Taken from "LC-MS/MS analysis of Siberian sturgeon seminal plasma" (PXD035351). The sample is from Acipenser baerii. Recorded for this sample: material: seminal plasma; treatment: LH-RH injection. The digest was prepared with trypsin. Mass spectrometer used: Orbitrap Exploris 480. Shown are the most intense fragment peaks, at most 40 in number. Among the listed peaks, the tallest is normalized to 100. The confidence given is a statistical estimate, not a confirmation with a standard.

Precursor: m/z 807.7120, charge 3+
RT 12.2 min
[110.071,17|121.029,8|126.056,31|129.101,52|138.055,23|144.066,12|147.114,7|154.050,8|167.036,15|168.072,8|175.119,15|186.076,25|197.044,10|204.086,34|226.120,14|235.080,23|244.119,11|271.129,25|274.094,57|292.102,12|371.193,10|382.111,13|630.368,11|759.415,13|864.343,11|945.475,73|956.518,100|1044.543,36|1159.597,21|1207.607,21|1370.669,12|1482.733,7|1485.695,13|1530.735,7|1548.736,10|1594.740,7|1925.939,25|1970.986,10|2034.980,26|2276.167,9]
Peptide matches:
  SM[Oxidation]M[Oxidation]IGAGQKDYYVGEEAQQKR | 90%
Modified residues: oxidation on M2 and oxidation on M3 | Molecular formula: C101H161N29O36S2 | Calculated mass: 2420.1100 Da | Precursor mass error: +1.7 ppm | Matched intensity: 25% | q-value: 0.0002 | Measured neutral mass: 2420.114 Da | Order not shown by the fragments: S1-M3, I4-K9, G14-E15, A17-K20
Peak identities:
* 945.48 = y8
* 1044.54 = y9
* 1207.61 = y10
* 175.12 = y1
* 759.42 = y6
* 1485.70 = y12
* 382.11 = b3
* 1370.67 = y11
* 630.37 = y5